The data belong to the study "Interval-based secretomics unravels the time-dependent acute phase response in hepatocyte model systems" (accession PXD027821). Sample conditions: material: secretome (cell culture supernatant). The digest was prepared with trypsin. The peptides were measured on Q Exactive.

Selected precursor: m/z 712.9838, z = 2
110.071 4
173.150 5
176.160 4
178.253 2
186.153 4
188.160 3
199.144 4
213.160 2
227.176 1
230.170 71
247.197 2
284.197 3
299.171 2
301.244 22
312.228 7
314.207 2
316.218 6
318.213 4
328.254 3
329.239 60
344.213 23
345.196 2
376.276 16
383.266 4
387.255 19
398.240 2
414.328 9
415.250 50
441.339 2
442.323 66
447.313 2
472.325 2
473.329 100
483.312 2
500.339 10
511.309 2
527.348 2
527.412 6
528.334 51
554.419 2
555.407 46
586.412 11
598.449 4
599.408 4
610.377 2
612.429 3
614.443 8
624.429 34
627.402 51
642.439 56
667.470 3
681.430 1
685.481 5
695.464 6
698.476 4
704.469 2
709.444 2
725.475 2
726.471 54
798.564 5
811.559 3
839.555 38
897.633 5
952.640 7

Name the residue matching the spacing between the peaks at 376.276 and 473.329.
Observed difference: 97.053. Matching residue: proline (P). Residue mass: 97.053.

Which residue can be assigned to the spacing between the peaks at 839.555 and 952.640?
The residue mass of leucine or isoleucine (L/I) is 113.084, which matches the gap of 113.085.

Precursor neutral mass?
Result 1423.953 Da; calc: (m/z − 1.00728) × 2.

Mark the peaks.
376.276 is y1 +K(+229.16), 473.329 is y2 +P, 586.412 is y3 +I, 798.564 is y5 +VL, 897.633 is y6 +V, 344.213 is b1 +(+229.16)-N, 415.250 is b2 +A, 528.334 is b3 +I, 627.402 is b4 +V, 726.471 is b5 +V, 839.555 is b6 +L, 952.640 is b7 +I, 511.309 is b3-NH3, 610.377 is b4-NH3, 709.444 is b5-NH3, 316.218 is a1, 387.255 is a2, 500.339 is a3, 599.408 is a4, 698.476 is a5, 811.559 is a6, 704.469 is precursor-NH3(2+), 199.144 is internal-VV, 213.160 is internal-IV, 227.176 is internal-LI, 284.197 is internal-AIV, 312.228 is internal-IVV, 383.266 is internal-AIVV, 230.170 is cleaved tag

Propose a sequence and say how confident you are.
1. (+229.16)-NAIVVLIPK(+229.16) (prob. 0.99)

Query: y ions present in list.
y1, y2, y3, y5 and y6.

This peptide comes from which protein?
Exosome complex exonuclease RRP44 (DIS3, Q9Y2L1), residues 858 to 866.

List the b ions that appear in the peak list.
b1, b2, b3, b4, b5, b6 and b7.

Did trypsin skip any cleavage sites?
No.